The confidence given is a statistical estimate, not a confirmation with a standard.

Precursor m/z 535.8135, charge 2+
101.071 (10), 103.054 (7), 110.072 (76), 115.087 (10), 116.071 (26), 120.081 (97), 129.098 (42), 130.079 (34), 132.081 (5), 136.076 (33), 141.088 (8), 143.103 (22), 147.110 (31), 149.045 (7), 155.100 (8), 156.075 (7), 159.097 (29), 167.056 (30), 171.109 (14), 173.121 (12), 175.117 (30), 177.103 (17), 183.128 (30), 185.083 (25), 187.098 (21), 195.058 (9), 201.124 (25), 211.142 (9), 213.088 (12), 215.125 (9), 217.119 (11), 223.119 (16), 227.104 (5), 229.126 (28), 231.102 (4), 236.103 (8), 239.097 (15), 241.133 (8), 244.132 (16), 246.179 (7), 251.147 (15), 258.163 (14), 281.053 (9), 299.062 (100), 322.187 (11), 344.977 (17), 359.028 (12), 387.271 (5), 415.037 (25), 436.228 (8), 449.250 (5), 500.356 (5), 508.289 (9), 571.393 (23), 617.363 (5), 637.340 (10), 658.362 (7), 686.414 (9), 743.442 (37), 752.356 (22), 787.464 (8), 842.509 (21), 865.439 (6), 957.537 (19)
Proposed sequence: LDVGDALLVR - 90%
PTMs: none
Chemical formula: C47H83N13O15
Bonds covered: 8 of 9
Taxon: Campylobacter jejuni
Neutral mass: 1069.612 Da
Fragment assignments:
mz,ion
175.117,y1 +R
387.271,y3 +LV
500.356,y4 +L
571.393,y5 +A
686.414,y6 +D
743.442,y7 +G
842.509,y8 +V
957.537,y9 +D
201.124,a2

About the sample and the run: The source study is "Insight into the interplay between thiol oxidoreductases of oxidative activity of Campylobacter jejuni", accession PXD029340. The sample analysed here came from Campylobacter jejuni subsp. jejuni 81116. Recorded for this sample: strain: 81116; genome: CP000814; material: cells; extract: periplasmic proteins (osmotic shock, TCA precipitation); medium: BHI with 5% fetal bovine serum; time: 16-18 h; setting: microaerobic, 37 °C. The digest was prepared with trypsin. Data acquired on Q Exactive.